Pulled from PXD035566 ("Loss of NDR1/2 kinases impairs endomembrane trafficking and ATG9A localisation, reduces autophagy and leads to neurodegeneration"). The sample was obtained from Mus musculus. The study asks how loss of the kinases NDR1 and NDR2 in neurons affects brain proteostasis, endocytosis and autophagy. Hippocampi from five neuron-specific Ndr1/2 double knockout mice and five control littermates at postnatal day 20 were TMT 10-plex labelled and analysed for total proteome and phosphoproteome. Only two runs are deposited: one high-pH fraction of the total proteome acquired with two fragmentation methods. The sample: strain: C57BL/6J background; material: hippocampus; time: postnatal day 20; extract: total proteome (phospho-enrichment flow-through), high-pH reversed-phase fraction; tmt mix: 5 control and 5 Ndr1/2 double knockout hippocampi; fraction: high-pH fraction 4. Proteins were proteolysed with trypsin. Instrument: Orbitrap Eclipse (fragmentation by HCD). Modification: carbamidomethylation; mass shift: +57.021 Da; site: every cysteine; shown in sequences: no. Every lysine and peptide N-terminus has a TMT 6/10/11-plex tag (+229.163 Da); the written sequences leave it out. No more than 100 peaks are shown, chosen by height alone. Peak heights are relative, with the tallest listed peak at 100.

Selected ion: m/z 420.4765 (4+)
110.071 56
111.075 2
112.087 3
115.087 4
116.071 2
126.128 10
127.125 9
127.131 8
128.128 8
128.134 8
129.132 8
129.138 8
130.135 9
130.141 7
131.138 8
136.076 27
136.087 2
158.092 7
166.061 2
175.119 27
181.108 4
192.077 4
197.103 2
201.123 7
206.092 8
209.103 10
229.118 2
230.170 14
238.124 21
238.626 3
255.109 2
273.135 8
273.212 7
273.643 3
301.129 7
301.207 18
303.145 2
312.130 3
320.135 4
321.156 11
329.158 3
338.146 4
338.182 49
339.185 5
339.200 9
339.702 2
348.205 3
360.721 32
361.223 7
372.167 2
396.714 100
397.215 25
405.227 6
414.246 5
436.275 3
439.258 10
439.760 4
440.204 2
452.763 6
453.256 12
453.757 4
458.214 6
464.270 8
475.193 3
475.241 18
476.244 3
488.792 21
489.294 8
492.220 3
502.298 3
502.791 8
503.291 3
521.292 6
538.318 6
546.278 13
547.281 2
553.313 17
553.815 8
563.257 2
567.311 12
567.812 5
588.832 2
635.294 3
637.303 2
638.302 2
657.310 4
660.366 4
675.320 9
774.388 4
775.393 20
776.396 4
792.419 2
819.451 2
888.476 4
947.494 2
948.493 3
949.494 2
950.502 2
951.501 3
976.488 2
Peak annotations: 175.119 (y1), 338.182 (y2), 475.241 (y3), 238.124 (y3^2+), 546.278 (y4), 273.643 (y4^2+), 675.320 (y5), 774.388 (y6), 301.207 (b1), 464.270 (b2), 521.292 (b3), 339.200 (b4^2+), 792.419 (b5), 396.714 (b5^2+), 453.256 (b6^2+), 502.791 (b7^2+), 567.311 (b8^2+), 158.092 (y1-NH3), 321.156 (y2-NH3), 458.214 (y3-NH3), 657.310 (y5-H2O), 329.158 (y5-H2O^2+), 660.366 (b4-NH3), 775.393 (b5-NH3), 888.476 (b6-NH3), 273.212 (a1), 436.275 (a2), 181.108 (internal AH-CO), 201.123 (internal DI-CO), 209.103 (internal AH), 229.118 (internal DI), 273.135 (internal HY-CO), 301.129 (internal HY), 320.135 (internal EAH-H2O), 338.146 (internal EAH), 372.167 (internal AHY), 492.220 (internal YGRD), 110.071 (imm H), 112.087 (imm R-NH3), 136.076 (imm Y), 230.170 (tag ion), 126.128 (reporter), 127.125 (reporter), 127.131 (reporter), 128.128 (reporter), 128.134 (reporter), 129.132 (reporter), 129.138 (reporter), 130.135 (reporter), 130.141 (reporter), 131.138 (reporter), 111.075 (imm H M+1), 238.626 (y3^2+ M+1), 339.185 (y2 M+1), 339.702 (b4^2+ M+1), 397.215 (b5^2+ M+1), 453.757 (b6^2+ M+1), 476.244 (y3 M+1), 503.291 (b7^2+ M+1), 547.281 (y4 M+1), 567.812 (b8^2+ M+1), 776.396 (b5-NH3 M+1)
Best hit: AYGRDIVEAHYR - 0.99
Mods: only the fixed ones | Molecular formula: C72[13C]4H116N21[15N]O21 | Calculated monoisotopic mass: 1677.8790 Da | Error: -1.2 ppm | Intensity explained: 77% | Observed mass: 1677.877 Da